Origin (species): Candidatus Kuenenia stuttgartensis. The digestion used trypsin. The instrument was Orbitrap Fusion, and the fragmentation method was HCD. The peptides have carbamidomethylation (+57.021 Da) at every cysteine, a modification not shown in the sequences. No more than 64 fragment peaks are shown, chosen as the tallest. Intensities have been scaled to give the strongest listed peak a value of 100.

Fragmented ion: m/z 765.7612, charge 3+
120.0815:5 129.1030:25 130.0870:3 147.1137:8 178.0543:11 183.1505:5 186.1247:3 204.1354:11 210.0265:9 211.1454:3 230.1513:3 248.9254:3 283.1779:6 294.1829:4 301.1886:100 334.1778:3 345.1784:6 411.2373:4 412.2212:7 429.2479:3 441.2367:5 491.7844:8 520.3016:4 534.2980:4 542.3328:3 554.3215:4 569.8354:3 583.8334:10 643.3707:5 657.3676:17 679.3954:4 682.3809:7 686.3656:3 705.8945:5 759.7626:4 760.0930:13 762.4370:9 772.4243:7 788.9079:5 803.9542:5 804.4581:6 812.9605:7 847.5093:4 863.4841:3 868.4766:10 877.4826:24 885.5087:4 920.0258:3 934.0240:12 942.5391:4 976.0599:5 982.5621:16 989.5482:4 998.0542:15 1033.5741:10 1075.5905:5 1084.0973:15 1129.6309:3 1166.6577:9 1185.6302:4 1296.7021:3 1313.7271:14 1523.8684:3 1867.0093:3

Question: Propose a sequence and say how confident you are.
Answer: KTDQEIRPVVFPLTELQPGK
Posterior probability: 99%
Not ruled out: nothing close

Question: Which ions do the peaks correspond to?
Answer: 120.0815 immonium F | 129.1030 y_1-H2O | 130.0870 y_1-NH3 | 147.1137 y_1 | 183.1505 internal PL-CO | 186.1247 y_2-H2O | 204.1354 y_2 | 211.1454 internal PL | 230.1513 b_2 | 283.1779 y_3-H2O | 301.1886 y_3 | 345.1784 b_3 | 411.2373 y_4-H2O | 412.2212 y_4-NH3 | 429.2479 y_4 | 441.2367 internal PLTE | 491.7844 y_9(2+) | 534.2980 b_9(2+) | 542.3328 y_5 | 554.3215 internal PLTEL | 583.8334 b_10(2+) | 657.3676 b_11(2+) | 682.3809 internal PLTELQ | 705.8945 b_12(2+) | 759.7626 prec-H2O(3+) | 760.0930 prec-NH3(3+) | 762.4370 b_13(2+) | 772.4243 y_7 | 803.9542 b_14-H2O(2+) | 804.4581 b_14-H2O(2+) M+1 | 812.9605 b_14(2+) | 847.5093 y_15(2+) | 868.4766 y_8-NH3 | 877.4826 b_15(2+) | 885.5087 y_8 | 934.0240 b_16(2+) | 976.0599 y_17(2+) | 982.5621 y_9 | 989.5482 b_17-NH3(2+) | 998.0542 b_17(2+) | 1033.5741 y_18(2+) | 1075.5905 y_19-NH3(2+) | 1084.0973 y_19(2+) | 1129.6309 y_10 | 1166.6577 b_10 | 1296.7021 b_11-NH3 | 1313.7271 b_11 | 1523.8684 b_13

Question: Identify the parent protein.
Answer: Ferrous iron transporter FeoA-like domain-containing protein (KsCSTR_32230, A0A2C9CAT4, Kuenenia stuttgartiensis), residues 142 to 161; number of other genes with the same peptide: 1.

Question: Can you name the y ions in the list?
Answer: y1, y2, y3, y4, y5, y7, y8, y9, y10, y15, y17, y18 and y19.